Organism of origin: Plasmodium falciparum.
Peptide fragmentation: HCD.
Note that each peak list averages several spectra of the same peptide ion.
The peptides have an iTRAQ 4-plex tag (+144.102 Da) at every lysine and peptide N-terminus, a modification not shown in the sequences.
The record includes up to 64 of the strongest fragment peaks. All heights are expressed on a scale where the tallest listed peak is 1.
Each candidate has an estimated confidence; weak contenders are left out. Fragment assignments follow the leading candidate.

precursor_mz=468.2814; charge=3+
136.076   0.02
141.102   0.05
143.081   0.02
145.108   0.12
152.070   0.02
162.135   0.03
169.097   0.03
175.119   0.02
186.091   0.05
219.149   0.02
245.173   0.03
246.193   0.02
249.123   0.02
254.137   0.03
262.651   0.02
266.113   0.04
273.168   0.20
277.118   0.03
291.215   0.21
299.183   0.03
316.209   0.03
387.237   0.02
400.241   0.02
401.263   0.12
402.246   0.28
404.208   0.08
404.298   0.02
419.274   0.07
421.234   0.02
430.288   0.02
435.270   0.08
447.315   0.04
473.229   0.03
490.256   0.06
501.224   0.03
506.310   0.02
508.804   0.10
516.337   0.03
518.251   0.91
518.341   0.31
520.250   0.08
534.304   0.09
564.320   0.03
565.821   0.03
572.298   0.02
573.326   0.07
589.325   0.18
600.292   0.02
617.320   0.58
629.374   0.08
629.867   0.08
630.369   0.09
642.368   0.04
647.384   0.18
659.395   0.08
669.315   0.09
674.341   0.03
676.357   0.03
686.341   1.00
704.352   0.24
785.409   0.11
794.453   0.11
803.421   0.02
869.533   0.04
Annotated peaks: {"291.215": "y1", "447.315": "y2", "659.395": "y4", "869.533": "y6", "435.270": "y6(2+)", "508.804": "y7(2+)", "573.326": "y8(2+)", "387.237": "b2", "534.304": "b3", "430.288": "y2-NH3", "642.368": "y4-NH3", "564.320": "y8-H2O(2+)", "506.310": "a3", "145.108": "tag ion"}
Likeliest peptide: IEFPLPDRK [99%]
Monoisotopic mass: 1401.8224 Da | Matched intensity: 15% | Backbone bonds with an ion: 6 of 8 | Residues the ladder does not order: P4-L5, P6-D7